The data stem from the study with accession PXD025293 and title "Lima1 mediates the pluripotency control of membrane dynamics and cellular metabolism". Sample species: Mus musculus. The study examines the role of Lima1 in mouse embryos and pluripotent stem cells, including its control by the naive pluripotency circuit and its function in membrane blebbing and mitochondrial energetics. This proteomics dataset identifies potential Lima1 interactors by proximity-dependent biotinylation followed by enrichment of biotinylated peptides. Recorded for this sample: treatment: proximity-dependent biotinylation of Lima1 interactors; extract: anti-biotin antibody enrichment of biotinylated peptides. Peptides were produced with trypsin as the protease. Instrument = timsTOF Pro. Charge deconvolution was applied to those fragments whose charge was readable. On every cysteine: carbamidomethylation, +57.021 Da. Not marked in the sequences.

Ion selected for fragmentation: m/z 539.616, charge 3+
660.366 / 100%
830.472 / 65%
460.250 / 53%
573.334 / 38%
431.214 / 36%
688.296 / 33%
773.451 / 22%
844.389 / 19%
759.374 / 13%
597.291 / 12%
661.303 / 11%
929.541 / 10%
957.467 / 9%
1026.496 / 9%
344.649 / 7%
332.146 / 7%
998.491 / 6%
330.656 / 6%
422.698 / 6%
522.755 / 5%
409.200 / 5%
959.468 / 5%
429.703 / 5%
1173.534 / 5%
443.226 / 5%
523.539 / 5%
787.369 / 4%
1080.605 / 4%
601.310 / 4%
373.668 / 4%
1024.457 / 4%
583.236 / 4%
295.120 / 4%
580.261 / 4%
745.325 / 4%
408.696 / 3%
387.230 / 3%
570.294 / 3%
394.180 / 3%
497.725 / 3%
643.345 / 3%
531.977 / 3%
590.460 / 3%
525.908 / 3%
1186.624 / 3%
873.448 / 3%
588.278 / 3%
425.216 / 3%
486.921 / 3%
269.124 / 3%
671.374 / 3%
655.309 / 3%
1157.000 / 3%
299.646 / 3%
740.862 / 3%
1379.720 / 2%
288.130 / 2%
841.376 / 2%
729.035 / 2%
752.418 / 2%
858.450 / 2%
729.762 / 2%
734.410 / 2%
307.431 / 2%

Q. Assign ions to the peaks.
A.
| m/z | ion |
|---|---|
| 460.250 | y4 |
| 573.334 | y5 |
| 660.366 | y6 |
| 773.451 | y7 |
| 387.230 | y7^2+ |
| 830.472 | y8 |
| 929.541 | y9 |
| 1186.624 | y11 |
| 643.345 | y12^2+ |
| 332.146 | b3 |
| 431.214 | b4 |
| 688.296 | b6 |
| 344.649 | b6^2+ |
| 787.369 | b7 |
| 844.389 | b8 |
| 422.698 | b8^2+ |
| 957.467 | b9 |
| 522.755 | b10^2+ |
| 443.226 | y4-NH3 |
| 1026.496 | b10-H2O |
| 570.294 | b11-H2O^2+ |
| 759.374 | a7 |

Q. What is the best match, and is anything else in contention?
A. GHHVPCVGLSIGVER, probability 0.99

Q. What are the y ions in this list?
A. y4, y5, y6, y7, y8, y9, y11 and y12.

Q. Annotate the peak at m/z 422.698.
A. For m/z 422.698, the assignment is b8^2+: the first 8 residues (GHHVPCVG), charge 2+.